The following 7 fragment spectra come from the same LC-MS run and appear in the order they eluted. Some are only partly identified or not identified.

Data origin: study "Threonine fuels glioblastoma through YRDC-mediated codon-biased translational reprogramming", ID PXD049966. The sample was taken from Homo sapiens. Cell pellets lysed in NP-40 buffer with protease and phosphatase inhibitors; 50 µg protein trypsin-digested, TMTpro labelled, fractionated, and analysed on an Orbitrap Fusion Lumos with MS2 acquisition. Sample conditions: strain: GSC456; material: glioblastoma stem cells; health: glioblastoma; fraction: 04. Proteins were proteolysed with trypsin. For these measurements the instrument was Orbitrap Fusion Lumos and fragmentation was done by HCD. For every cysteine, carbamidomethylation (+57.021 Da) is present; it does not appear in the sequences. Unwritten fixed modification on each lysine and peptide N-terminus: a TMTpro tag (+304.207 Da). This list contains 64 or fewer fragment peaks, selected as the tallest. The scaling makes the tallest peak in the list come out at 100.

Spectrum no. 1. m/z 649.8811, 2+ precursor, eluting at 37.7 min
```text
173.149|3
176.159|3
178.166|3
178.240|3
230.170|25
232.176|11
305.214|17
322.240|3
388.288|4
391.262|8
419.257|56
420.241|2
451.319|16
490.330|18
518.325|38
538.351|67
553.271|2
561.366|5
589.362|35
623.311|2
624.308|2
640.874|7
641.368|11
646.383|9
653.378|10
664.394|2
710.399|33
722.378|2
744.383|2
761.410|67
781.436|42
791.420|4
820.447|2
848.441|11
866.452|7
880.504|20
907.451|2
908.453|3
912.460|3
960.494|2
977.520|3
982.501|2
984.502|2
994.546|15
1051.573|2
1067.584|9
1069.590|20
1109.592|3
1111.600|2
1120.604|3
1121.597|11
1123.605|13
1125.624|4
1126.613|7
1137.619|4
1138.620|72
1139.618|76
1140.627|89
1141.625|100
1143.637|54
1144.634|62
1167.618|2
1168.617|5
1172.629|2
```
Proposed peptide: NVAGDSK
Estimated confidence: near certain, 99%
Runners-up: n/a
Formula: C43[13C]14H97N11[15N]4O18; Intensity explained: 42%; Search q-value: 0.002; Order taken from the database: none
Assigned peaks:
```text
173.149|3 = unassigned
176.159|3 = unassigned
178.166|3 = unassigned
178.240|3 = unassigned
230.170|25 = unassigned
232.176|11 = unassigned
305.214|17 = intact tag
322.240|3 = unassigned
388.288|4 = unassigned
391.262|8 = a1
419.257|56 = b1
420.241|2 = unassigned
451.319|16 = y1
490.330|18 = a2
518.325|38 = b2
538.351|67 = y2
553.271|2 = unassigned
561.366|5 = a3
589.362|35 = b3
623.311|2 = unassigned
624.308|2 = unassigned
640.874|7 = prec-H2O^2
641.368|11 = prec-NH3^2
646.383|9 = b4
653.378|10 = y3
664.394|2 = unassigned
710.399|33 = y4
722.378|2 = unassigned
744.383|2 = b5-NH3
761.410|67 = b5
781.436|42 = y5
791.420|4 = unassigned
820.447|2 = a6
848.441|11 = b6
866.452|7 = unassigned
880.504|20 = y6
907.451|2 = unassigned
908.453|3 = unassigned
912.460|3 = unassigned
960.494|2 = unassigned
977.520|3 = unassigned
982.501|2 = unassigned
984.502|2 = unassigned
994.546|15 = unassigned
1051.573|2 = unassigned
1067.584|9 = unassigned
1069.590|20 = unassigned
1109.592|3 = unassigned
1111.600|2 = unassigned
1120.604|3 = unassigned
1121.597|11 = unassigned
1123.605|13 = unassigned
1125.624|4 = unassigned
1126.613|7 = unassigned
1137.619|4 = unassigned
1138.620|72 = unassigned
1139.618|76 = unassigned
1140.627|89 = unassigned
1141.625|100 = unassigned
1143.637|54 = unassigned
1144.634|62 = unassigned
1167.618|2 = unassigned
1168.617|5 = unassigned
1172.629|2 = unassigned
```

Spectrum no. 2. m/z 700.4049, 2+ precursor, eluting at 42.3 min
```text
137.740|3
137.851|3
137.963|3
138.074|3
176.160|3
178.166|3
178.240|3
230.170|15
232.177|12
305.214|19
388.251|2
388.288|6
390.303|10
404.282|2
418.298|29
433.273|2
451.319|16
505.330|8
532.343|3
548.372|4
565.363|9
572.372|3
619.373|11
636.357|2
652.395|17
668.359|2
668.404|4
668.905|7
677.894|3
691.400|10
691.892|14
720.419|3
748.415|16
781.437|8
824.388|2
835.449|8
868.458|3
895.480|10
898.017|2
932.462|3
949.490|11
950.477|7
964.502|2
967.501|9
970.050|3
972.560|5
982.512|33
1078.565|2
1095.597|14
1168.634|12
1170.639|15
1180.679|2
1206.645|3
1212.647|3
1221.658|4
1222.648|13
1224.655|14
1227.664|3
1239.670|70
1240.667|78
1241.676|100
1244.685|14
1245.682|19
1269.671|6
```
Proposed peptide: LSNESNK
Estimated confidence: near certain, 99%
Runners-up: n/a
Formula: C47[13C]14H104N12[15N]4O20; Intensity explained: 32%; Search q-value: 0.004; Order taken from the database: none
Assigned peaks:
```text
137.740|3 = unassigned
137.851|3 = unassigned
137.963|3 = unassigned
138.074|3 = unassigned
176.160|3 = unassigned
178.166|3 = unassigned
178.240|3 = unassigned
230.170|15 = unassigned
232.177|12 = unassigned
305.214|19 = intact tag
388.251|2 = unassigned
388.288|6 = unassigned
390.303|10 = a1
404.282|2 = unassigned
418.298|29 = b1
433.273|2 = unassigned
451.319|16 = y1
505.330|8 = b2
532.343|3 = unassigned
548.372|4 = unassigned
565.363|9 = y2
572.372|3 = unassigned
619.373|11 = b3
636.357|2 = unassigned
652.395|17 = y3
668.359|2 = unassigned
668.404|4 = unassigned
668.905|7 = unassigned
677.894|3 = unassigned
691.400|10 = prec-H2O^2
691.892|14 = prec-NH3^2
720.419|3 = a4
748.415|16 = b4
781.437|8 = y4
824.388|2 = unassigned
835.449|8 = b5
868.458|3 = unassigned
895.480|10 = y5
898.017|2 = unassigned
932.462|3 = b6-NH3
949.490|11 = b6
950.477|7 = unassigned
964.502|2 = y6-H2O
967.501|9 = unassigned
970.050|3 = unassigned
972.560|5 = unassigned
982.512|33 = y6
1078.565|2 = unassigned
1095.597|14 = unassigned
1168.634|12 = unassigned
1170.639|15 = unassigned
1180.679|2 = unassigned
1206.645|3 = unassigned
1212.647|3 = unassigned
1221.658|4 = unassigned
1222.648|13 = unassigned
1224.655|14 = unassigned
1227.664|3 = unassigned
1239.670|70 = unassigned
1240.667|78 = unassigned
1241.676|100 = unassigned
1244.685|14 = unassigned
1245.682|19 = unassigned
1269.671|6 = unassigned
```

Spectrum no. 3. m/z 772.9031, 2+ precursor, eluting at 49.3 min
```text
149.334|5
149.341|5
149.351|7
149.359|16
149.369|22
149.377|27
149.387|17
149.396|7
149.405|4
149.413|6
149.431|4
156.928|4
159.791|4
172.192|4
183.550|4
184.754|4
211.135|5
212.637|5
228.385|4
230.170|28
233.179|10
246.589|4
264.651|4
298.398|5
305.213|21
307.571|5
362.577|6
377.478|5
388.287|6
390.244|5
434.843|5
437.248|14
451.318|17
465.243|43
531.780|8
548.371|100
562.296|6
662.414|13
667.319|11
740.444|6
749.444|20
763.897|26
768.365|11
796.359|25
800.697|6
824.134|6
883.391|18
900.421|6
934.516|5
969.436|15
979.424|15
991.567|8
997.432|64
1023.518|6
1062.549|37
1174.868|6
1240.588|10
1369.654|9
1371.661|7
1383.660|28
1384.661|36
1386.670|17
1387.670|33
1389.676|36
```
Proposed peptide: CW(+15.99)ESNPK
Estimated confidence: very likely, 90%
Runners-up: n/a
Formula: C55[13C]14H107N13[15N]4O20S; Intensity explained: 50%; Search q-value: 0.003; Order taken from the database: none
Assigned peaks:
```text
149.334|5 = unassigned
149.341|5 = unassigned
149.351|7 = unassigned
149.359|16 = unassigned
149.369|22 = unassigned
149.377|27 = unassigned
149.387|17 = unassigned
149.396|7 = unassigned
149.405|4 = unassigned
149.413|6 = unassigned
149.431|4 = unassigned
156.928|4 = unassigned
159.791|4 = unassigned
172.192|4 = unassigned
183.550|4 = unassigned
184.754|4 = unassigned
211.135|5 = unassigned
212.637|5 = unassigned
228.385|4 = unassigned
230.170|28 = unassigned
233.179|10 = unassigned
246.589|4 = unassigned
264.651|4 = unassigned
298.398|5 = unassigned
305.213|21 = intact tag
307.571|5 = unassigned
362.577|6 = unassigned
377.478|5 = unassigned
388.287|6 = unassigned
390.244|5 = unassigned
434.843|5 = unassigned
437.248|14 = a1
451.318|17 = y1
465.243|43 = b1
531.780|8 = y6-H2O^2
548.371|100 = y2
562.296|6 = unassigned
662.414|13 = y3
667.319|11 = b2
740.444|6 = unassigned
749.444|20 = y4
763.897|26 = prec-H2O^2
768.365|11 = a3
796.359|25 = b3
800.697|6 = unassigned
824.134|6 = unassigned
883.391|18 = b4
900.421|6 = unassigned
934.516|5 = unassigned
969.436|15 = a5
979.424|15 = b5-H2O
991.567|8 = unassigned
997.432|64 = b5
1023.518|6 = unassigned
1062.549|37 = y6-H2O
1174.868|6 = unassigned
1240.588|10 = unassigned
1369.654|9 = unassigned
1371.661|7 = unassigned
1383.660|28 = unassigned
1384.661|36 = unassigned
1386.670|17 = unassigned
1387.670|33 = unassigned
1389.676|36 = unassigned
```

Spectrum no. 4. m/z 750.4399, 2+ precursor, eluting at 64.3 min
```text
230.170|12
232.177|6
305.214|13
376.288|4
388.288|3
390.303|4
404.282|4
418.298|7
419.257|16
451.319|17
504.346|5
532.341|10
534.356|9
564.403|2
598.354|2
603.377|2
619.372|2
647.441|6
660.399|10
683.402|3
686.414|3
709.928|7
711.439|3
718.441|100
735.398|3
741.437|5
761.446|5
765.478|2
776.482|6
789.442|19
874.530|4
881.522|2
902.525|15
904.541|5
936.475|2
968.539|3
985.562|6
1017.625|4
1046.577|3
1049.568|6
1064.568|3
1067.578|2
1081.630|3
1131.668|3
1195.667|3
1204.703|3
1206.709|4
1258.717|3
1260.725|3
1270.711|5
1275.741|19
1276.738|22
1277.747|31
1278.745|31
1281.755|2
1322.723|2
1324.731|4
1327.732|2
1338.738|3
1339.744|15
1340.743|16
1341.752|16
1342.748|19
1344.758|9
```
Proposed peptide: NLQM(+15.99)EIK
Estimated confidence: toss-up, 55%
Runners-up: NLQEM(+15.99)IK (long shot, 5%)
Assigned peaks under the best match:
```text
230.170|12 = unassigned
232.177|6 = unassigned
305.214|13 = intact tag
376.288|4 = unassigned
388.288|3 = unassigned
390.303|4 = unassigned
404.282|4 = unassigned
418.298|7 = unassigned
419.257|16 = b1
451.319|17 = y1
504.346|5 = a2
532.341|10 = b2
534.356|9 = unassigned
564.403|2 = y2
598.354|2 = unassigned
603.377|2 = unassigned
619.372|2 = unassigned
647.441|6 = unassigned
660.399|10 = b3
683.402|3 = unassigned
686.414|3 = unassigned
709.928|7 = unassigned
711.439|3 = unassigned
718.441|100 = prec-CH4SO^2
735.398|3 = unassigned
741.437|5 = prec-H2O^2
761.446|5 = unassigned
765.478|2 = unassigned
776.482|6 = y4-CH4SO
789.442|19 = unassigned
874.530|4 = unassigned
881.522|2 = unassigned
902.525|15 = unassigned
904.541|5 = y5-CH4SO
936.475|2 = b5
968.539|3 = y5
985.562|6 = b6-CH4SO
1017.625|4 = y6-CH4SO
1046.577|3 = unassigned
1049.568|6 = b6
1064.568|3 = unassigned
1067.578|2 = unassigned
1081.630|3 = y6
1131.668|3 = unassigned
1195.667|3 = unassigned
1204.703|3 = unassigned
1206.709|4 = unassigned
1258.717|3 = unassigned
1260.725|3 = unassigned
1270.711|5 = unassigned
1275.741|19 = unassigned
1276.738|22 = unassigned
1277.747|31 = unassigned
1278.745|31 = unassigned
1281.755|2 = unassigned
1322.723|2 = unassigned
1324.731|4 = unassigned
1327.732|2 = unassigned
1338.738|3 = unassigned
1339.744|15 = unassigned
1340.743|16 = unassigned
1341.752|16 = unassigned
1342.748|19 = unassigned
1344.758|9 = unassigned
```

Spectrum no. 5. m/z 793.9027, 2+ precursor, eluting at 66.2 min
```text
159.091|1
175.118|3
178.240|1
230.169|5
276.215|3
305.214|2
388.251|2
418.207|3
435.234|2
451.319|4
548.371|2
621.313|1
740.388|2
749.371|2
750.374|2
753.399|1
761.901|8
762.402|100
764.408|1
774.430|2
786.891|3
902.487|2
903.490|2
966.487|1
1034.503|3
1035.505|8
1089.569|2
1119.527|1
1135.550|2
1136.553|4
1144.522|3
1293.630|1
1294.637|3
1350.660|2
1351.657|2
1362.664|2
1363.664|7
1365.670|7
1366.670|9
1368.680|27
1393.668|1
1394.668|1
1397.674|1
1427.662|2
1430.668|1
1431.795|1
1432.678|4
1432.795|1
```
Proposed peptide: M(+15.99)TGVEQWPYR
Estimated confidence: very likely, 90%
Runners-up: n/a
Formula: C65[13C]7H108N16[15N]2O20S; Intensity explained: 13%; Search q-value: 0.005; Order taken from the database: G3-E5, P8-Y9
Assigned peaks:
```text
159.091|1 = imm. W
175.118|3 = y1
178.240|1 = unassigned
230.169|5 = unassigned
276.215|3 = unassigned
305.214|2 = intact tag
388.251|2 = unassigned
418.207|3 = y3-NH3
435.234|2 = y3
451.319|4 = unassigned
548.371|2 = unassigned
621.313|1 = y4
740.388|2 = unassigned
749.371|2 = y5
750.374|2 = unassigned
753.399|1 = unassigned
761.901|8 = prec-CH4SO^2
762.402|100 = unassigned
764.408|1 = unassigned
774.430|2 = b5-CH4SO
786.891|3 = unassigned
902.487|2 = b6-CH4SO
903.490|2 = unassigned
966.487|1 = b6
1034.503|3 = y8
1035.505|8 = unassigned
1089.569|2 = unassigned
1119.527|1 = unassigned
1135.550|2 = y9
1136.553|4 = unassigned
1144.522|3 = unassigned
1293.630|1 = unassigned
1294.637|3 = unassigned
1350.660|2 = unassigned
1351.657|2 = unassigned
1362.664|2 = unassigned
1363.664|7 = unassigned
1365.670|7 = unassigned
1366.670|9 = unassigned
1368.680|27 = unassigned
1393.668|1 = unassigned
1394.668|1 = b9-H2O
1397.674|1 = unassigned
1427.662|2 = unassigned
1430.668|1 = unassigned
1431.795|1 = unassigned
1432.678|4 = unassigned
1432.795|1 = unassigned
```

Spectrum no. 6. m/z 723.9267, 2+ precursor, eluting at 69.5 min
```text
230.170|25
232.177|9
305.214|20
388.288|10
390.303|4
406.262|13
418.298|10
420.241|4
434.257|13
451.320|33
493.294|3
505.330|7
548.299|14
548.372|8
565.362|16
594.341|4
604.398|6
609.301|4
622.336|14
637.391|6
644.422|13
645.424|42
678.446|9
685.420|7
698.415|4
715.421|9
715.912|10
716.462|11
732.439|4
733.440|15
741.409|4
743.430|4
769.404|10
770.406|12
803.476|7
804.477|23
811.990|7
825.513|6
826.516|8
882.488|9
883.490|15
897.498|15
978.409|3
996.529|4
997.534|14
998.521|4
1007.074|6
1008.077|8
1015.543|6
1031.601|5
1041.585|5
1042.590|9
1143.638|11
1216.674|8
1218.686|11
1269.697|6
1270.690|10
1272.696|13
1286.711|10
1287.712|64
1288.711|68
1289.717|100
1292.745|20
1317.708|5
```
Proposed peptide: TSEFLNK
Estimated confidence: near certain, 99%
Runners-up: n/a
Formula: C53[13C]14H109N11[15N]4O19; Intensity explained: 17%; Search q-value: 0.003; Order taken from the database: none
Assigned peaks:
```text
230.170|25 = unassigned
232.177|9 = unassigned
305.214|20 = intact tag
388.288|10 = unassigned
390.303|4 = unassigned
406.262|13 = b1
418.298|10 = unassigned
420.241|4 = unassigned
434.257|13 = unassigned
451.320|33 = y1
493.294|3 = b2
505.330|7 = unassigned
548.299|14 = unassigned
548.372|8 = unassigned
565.362|16 = y2
594.341|4 = a3
604.398|6 = unassigned
609.301|4 = unassigned
622.336|14 = b3
637.391|6 = unassigned
644.422|13 = unassigned
645.424|42 = unassigned
678.446|9 = y3
685.420|7 = unassigned
698.415|4 = unassigned
715.421|9 = unassigned
715.912|10 = unassigned
716.462|11 = unassigned
732.439|4 = unassigned
733.440|15 = unassigned
741.409|4 = a4
743.430|4 = unassigned
769.404|10 = b4
770.406|12 = unassigned
803.476|7 = unassigned
804.477|23 = unassigned
811.990|7 = unassigned
825.513|6 = y4
826.516|8 = unassigned
882.488|9 = b5
883.490|15 = unassigned
897.498|15 = unassigned
978.409|3 = unassigned
996.529|4 = b6
997.534|14 = unassigned
998.521|4 = unassigned
1007.074|6 = unassigned
1008.077|8 = unassigned
1015.543|6 = unassigned
1031.601|5 = unassigned
1041.585|5 = y6
1042.590|9 = unassigned
1143.638|11 = unassigned
1216.674|8 = unassigned
1218.686|11 = unassigned
1269.697|6 = unassigned
1270.690|10 = unassigned
1272.696|13 = unassigned
1286.711|10 = unassigned
1287.712|64 = unassigned
1288.711|68 = unassigned
1289.717|100 = unassigned
1292.745|20 = unassigned
1317.708|5 = unassigned
```

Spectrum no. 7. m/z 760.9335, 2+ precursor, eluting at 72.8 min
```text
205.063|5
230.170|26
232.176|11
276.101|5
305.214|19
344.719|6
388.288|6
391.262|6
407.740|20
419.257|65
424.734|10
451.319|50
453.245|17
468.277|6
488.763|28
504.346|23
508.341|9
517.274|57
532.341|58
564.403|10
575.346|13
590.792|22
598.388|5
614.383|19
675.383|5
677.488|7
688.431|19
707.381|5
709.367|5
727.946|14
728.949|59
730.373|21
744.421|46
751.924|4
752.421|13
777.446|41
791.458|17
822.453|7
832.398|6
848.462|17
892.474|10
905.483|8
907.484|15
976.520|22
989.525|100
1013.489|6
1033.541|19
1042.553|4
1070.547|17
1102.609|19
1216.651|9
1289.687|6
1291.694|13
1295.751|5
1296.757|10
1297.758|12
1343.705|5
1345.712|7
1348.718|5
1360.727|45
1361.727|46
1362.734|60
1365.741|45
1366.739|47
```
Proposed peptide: NLPDYYK
Estimated confidence: near certain, 99%
Runners-up: n/a
Formula: C59[13C]14H111N11[15N]4O19; Intensity explained: 39%; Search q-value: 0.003; Order taken from the database: none
Assigned peaks:
```text
205.063|5 = unassigned
230.170|26 = unassigned
232.176|11 = unassigned
276.101|5 = unassigned
305.214|19 = intact tag
344.719|6 = unassigned
388.288|6 = unassigned
391.262|6 = a1
407.740|20 = unassigned
419.257|65 = b1
424.734|10 = unassigned
451.319|50 = y1
453.245|17 = unassigned
468.277|6 = unassigned
488.763|28 = unassigned
504.346|23 = a2
508.341|9 = unassigned
517.274|57 = unassigned
532.341|58 = b2
564.403|10 = unassigned
575.346|13 = unassigned
590.792|22 = unassigned
598.388|5 = unassigned
614.383|19 = y2
675.383|5 = unassigned
677.488|7 = unassigned
688.431|19 = unassigned
707.381|5 = unassigned
709.367|5 = unassigned
727.946|14 = unassigned
728.949|59 = unassigned
730.373|21 = unassigned
744.421|46 = b4
751.924|4 = prec-H2O^2
752.421|13 = prec-NH3^2
777.446|41 = y3
791.458|17 = unassigned
822.453|7 = unassigned
832.398|6 = unassigned
848.462|17 = unassigned
892.474|10 = y4
905.483|8 = unassigned
907.484|15 = b5
976.520|22 = unassigned
989.525|100 = y5
1013.489|6 = unassigned
1033.541|19 = unassigned
1042.553|4 = a6
1070.547|17 = b6
1102.609|19 = y6
1216.651|9 = unassigned
1289.687|6 = unassigned
1291.694|13 = unassigned
1295.751|5 = unassigned
1296.757|10 = unassigned
1297.758|12 = unassigned
1343.705|5 = unassigned
1345.712|7 = unassigned
1348.718|5 = unassigned
1360.727|45 = unassigned
1361.727|46 = unassigned
1362.734|60 = unassigned
1365.741|45 = unassigned
1366.739|47 = unassigned
```